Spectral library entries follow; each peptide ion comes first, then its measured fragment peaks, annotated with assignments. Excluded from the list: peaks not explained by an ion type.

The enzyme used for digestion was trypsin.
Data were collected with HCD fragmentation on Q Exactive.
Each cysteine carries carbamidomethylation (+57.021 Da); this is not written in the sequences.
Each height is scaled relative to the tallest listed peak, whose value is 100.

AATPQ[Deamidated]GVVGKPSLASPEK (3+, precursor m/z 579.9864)
• 129.102:68 [y1-H2O]
• 130.086:10 [y1-NH3]
• 143.082:50 [b2]
• 147.113:21 [y1]
• 157.097:6 [internal-GV]
• 171.113:14 [internal-TP-CO]
• 173.092:10 [internal-AT]
• 181.097:11 [internal-TP-H2O]
• 185.092:8 [internal-PS]
• 186.124:42 [internal-GK]
• 199.108:55 [internal-TP]
• 227.103:39 [internal-PQ[Deamidated]]
• 244.129:31 [b3]
• 258.145:6 [y2-H2O]
• 284.124:28 [internal-PQ[Deamidated]G]
• 285.192:12 [internal-VGK]
• 286.140:10 [internal-Q[Deamidated]GV]
• 355.198:30 [y3-H2O]
• 373.208:40 [y3]
• 383.192:41 [internal-PQ[Deamidated]GV]
• 414.727:47 [y8 2+]
• 456.245:10 [internal-PSLAS]
• 460.241:18 [y4]
• 482.261:15 [internal-PQ[Deamidated]GVV]
• 498.944:43 [y15 3+]
• 499.278:47 [y15 3+ isotope]
• 507.287:6 [y10 2+]
• 531.278:13 [y5]
• 532.627:8 [y16 3+]
• 556.819:14 [y11 2+]
• 608.304:8 [b7-H2O]
• 634.864:36 [y13 2+]
• 644.362:10 [y6]
• 690.380:7 [y14-H2O 2+]
• 699.385:25 [y14 2+]
• 707.370:5 [b8-H2O]
• 731.394:20 [y7]
• 747.912:65 [y15 2+]
• 798.435:10 [y16 2+]
• 798.937:14 [y16 2+ isotope]
• 810.434:6 [y8-H2O]
• 828.446:100 [y8]
• 956.543:6 [y9]
• 1013.563:35 [y10]
• 1112.632:24 [y11]
• 1268.722:8 [y13]
ID confidence: 0.99

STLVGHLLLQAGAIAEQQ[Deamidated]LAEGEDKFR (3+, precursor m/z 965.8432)
• 199.180:21 [internal-LL-CO]
• 200.103:28 [internal-QA]
• 201.087:23 [internal-AE]
• 213.160:23 [internal-LV]
• 215.139:28 [internal-TL]
• 227.175:22 [internal-LL]
• 242.149:34 [internal-LQ]
• 243.134:25 [internal-Q[Deamidated]L]
• 258.109:31 [internal-EQ]
• 284.160:46 [b3-H2O]
• 450.282:49 [y3]
• 567.333:43 [b11 2+]
• 595.321:31 [b6]
• 595.848:65 [b12 2+]
• 631.365:49 [b13 2+]
• 708.404:31 [b7]
• 751.373:84 [y6]
• 821.490:53 [b8]
• 880.417:57 [y7]
• 934.572:45 [b9]
• 951.453:100 [y8]
• 1062.634:31 [b10]
• 1064.537:77 [y9]
• 1094.561:25 [y20 2+]
• 1133.671:30 [b11]
• 1190.678:24 [b12]
• 1193.577:73 [y10]
• 1261.726:78 [b13]
• 1321.638:49 [y11]
• 1374.818:26 [b14]
• 1450.675:53 [y12]
• 1521.716:71 [y13]
ID confidence: 0.95